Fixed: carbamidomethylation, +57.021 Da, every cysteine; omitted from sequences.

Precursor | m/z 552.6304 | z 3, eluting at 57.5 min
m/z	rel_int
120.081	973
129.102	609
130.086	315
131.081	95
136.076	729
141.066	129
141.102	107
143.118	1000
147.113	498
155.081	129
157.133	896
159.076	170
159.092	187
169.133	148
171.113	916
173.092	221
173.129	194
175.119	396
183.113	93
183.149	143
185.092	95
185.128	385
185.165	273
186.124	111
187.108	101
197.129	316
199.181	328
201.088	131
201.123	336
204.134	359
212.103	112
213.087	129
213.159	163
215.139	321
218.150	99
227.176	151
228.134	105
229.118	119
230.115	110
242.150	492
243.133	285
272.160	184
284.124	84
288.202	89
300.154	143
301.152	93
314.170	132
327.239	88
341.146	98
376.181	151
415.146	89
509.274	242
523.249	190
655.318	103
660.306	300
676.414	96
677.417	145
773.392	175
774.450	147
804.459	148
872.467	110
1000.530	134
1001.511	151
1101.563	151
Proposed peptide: VAAIEATGAVIHFGN(deam)GK [confident]
Mods: deamidation on N15 | Chemical formula: C74H118N20O23 | Calculated mass: 1654.8679 Da | Precursor mass error: +0.9 ppm | Intensity explained: 45% | Cleavages seen: 11 of 16 | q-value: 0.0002 | Source protein: Dynein axonemal assembly factor 5 (DNAAF5, Q86Y56) | Taxon: Homo sapiens | Neutral mass: 1654.869 Da
Peak labels:
143.118 → a2+
120.081 → immonium F
171.113 → b2+
129.102 → y1-H2O+
147.113 → y1+
242.150 → b3+
204.134 → y2+
130.086 → y1-NH3+
660.306 → y6+
523.249 → y5+
773.392 → y7+
376.181 → y4+
1101.563 → y11+
1000.530 → y10+
314.170 → int. AIE
212.103 → int. ATG-H2O
186.124 → y2-H2O+
230.115 → int. ATG
872.467 → y8+
228.134 → int. GAV
187.108 → y2-NH3+
301.152 → y3-H2O+

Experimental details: Sample source (organism): Homo sapiens. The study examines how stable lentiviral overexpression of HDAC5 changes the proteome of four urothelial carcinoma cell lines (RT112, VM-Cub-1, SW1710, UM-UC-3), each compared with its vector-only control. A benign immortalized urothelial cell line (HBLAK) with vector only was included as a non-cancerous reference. Sample details: strain: UM-UC-3; material: cultured cells; genotype: HDAC5 overexpression (lentiviral); health: urothelial carcinoma; medium: DMEM GlutaMAX with 10% fetal calf serum. Digestion enzyme: trypsin. The fragmentation method was HCD, and the measurements were made on Q Exactive.